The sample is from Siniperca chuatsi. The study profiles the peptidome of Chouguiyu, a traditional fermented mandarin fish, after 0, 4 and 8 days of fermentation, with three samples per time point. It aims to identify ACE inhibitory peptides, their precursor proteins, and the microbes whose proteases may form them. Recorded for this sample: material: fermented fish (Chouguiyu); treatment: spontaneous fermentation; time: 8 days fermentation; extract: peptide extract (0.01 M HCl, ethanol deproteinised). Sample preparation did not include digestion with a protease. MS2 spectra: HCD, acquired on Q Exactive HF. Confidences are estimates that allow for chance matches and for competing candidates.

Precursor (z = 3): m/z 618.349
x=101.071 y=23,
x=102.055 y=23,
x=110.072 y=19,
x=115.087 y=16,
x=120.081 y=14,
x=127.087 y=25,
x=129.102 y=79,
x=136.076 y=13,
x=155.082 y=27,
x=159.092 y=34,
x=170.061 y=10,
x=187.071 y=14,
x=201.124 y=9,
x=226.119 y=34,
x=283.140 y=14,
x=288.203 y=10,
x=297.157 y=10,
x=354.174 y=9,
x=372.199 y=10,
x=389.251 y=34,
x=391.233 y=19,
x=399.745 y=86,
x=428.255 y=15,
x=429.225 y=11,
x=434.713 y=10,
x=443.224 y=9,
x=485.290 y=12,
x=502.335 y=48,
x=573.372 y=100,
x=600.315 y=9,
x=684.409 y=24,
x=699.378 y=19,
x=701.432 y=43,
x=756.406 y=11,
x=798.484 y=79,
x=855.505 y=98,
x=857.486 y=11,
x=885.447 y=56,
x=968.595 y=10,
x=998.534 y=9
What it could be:
1. WGKIDVGEIGPQALTRL (0.99)
Modifications: none | Intensity explained: 83% | Bonds covered: 13 of 16 | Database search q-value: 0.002 | Neutral mass: 1852.025 Da | Residues the ladder does not order: W1-K3, R16-L17
Ions assigned: 288.203: y2; 389.251: y3; 502.335: y4; 573.372: y5; 701.432: y6; 798.484: y7; 399.745: y7²⁺; 855.505: y8; 428.255: y8²⁺; 968.595: y9; 372.199: b3; 485.290: b4; 600.315: b5; 699.378: b6; 756.406: b7; 885.447: b8; 443.224: b8²⁺; 998.534: b9; 684.409: y6-NH3; 391.233: y7-NH3²⁺; 434.713: b8-NH3²⁺; 127.087: GP-CO internal; 155.082: GP internal; 187.071: GE internal; 226.119: PQ internal; 283.140: GPQ internal; 297.157: PQA internal; 101.071: imm Q; 102.055: imm E; 159.092: imm W